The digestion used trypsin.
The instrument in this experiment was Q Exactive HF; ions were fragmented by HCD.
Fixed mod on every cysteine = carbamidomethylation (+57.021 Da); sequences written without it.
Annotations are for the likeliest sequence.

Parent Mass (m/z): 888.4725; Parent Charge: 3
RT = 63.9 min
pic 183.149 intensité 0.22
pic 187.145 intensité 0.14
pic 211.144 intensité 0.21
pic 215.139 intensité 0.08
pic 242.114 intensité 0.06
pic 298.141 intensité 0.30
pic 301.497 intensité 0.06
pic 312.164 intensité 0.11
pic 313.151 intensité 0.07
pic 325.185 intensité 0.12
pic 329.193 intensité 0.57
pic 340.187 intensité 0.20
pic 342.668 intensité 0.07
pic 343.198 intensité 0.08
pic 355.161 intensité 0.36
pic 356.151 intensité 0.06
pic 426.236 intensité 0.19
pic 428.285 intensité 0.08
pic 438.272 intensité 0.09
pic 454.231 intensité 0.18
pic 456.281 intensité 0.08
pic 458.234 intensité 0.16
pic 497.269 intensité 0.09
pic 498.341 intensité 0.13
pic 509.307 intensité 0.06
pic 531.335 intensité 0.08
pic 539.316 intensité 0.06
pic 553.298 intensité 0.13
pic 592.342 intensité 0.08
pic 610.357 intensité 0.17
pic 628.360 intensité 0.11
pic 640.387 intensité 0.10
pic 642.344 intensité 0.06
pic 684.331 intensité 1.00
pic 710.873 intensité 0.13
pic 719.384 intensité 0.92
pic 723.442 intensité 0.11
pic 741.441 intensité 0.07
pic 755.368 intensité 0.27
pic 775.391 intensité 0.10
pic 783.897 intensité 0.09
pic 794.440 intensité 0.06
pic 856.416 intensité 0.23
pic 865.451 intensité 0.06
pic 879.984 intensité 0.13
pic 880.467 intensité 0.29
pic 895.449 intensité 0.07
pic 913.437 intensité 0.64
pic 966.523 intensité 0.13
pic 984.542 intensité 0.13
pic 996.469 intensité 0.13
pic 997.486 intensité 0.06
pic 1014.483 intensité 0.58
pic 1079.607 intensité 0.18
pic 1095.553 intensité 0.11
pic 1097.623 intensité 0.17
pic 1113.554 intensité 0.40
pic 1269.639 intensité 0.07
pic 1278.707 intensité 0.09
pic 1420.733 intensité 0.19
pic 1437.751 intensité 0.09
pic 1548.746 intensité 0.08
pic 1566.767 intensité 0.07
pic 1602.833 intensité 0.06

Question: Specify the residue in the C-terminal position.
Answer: R, that is, arginine.

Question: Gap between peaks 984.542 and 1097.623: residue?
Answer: The spacing of 113.081 matches leucine or isoleucine (L/I), whose residue mass is 113.084.

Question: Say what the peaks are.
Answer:
183.149 internal-LP-CO
187.145 a2
211.144 internal-LP
215.139 b2
298.141 internal-PAE
312.164 y3-NH3
325.185 b4-H2O
329.193 y3
342.668 y6²⁺
343.198 b4
355.161 internal-PAEG
428.285 a5
438.272 b5-H2O
454.231 internal-PAEGV
456.281 b5
458.234 y4
539.316 b6-H2O
553.298 internal-PAEGVV
610.357 b7-H2O
628.360 b7
684.331 y6
723.442 b8-H2O
741.441 b8
755.368 y7
783.897 y16²⁺
856.416 y8
913.437 y9
966.523 b11-H2O
984.542 b11
996.469 y10-H2O
1014.483 y10
1079.607 b12-H2O
1095.553 y11-H2O
1097.623 b12
1113.554 y11
1269.639 y13
1548.746 y16-H2O
1566.767 y16

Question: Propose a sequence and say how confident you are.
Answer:
1) TLAGLTALADGLPAEGVVTGTAPEEPGR: very strong, 99%

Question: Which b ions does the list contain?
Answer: b2, b4, b5, b7, b8, b11 and b12.